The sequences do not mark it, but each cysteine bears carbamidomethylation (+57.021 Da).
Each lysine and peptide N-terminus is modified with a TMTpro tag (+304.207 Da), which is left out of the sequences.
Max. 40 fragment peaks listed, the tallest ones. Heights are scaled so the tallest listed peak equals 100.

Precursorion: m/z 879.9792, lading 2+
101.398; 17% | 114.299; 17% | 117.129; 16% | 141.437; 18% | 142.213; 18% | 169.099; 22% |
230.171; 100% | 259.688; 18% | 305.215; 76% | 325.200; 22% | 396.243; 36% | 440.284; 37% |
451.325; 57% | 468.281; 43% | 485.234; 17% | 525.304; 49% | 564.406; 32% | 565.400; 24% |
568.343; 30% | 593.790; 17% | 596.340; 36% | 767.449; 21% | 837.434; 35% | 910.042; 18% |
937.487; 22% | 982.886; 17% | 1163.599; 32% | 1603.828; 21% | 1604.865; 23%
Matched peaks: {"451.325": "y1", "564.406": "y2", "1163.599": "y7", "468.281": "b1", "525.304": "b2", "596.340": "b3", "440.284": "a1", "568.343": "a3", "305.215": "whole tag"}
Sequences that fit:
- YGAPEDEELK, 99%
Calculated mass: 1757.9333 Da; Precursor error: +6.0 ppm; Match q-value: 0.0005; Protein match: Tubulin-specific chaperone E (Tbce, Q8CIV8); Protein positions: 422-431

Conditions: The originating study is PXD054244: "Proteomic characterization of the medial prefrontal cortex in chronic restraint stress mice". This sample is of Mus musculus origin. Sample conditions: material: medial prefrontal cortex. Proteolytic enzyme: trypsin. Recorded on Orbitrap Fusion Lumos.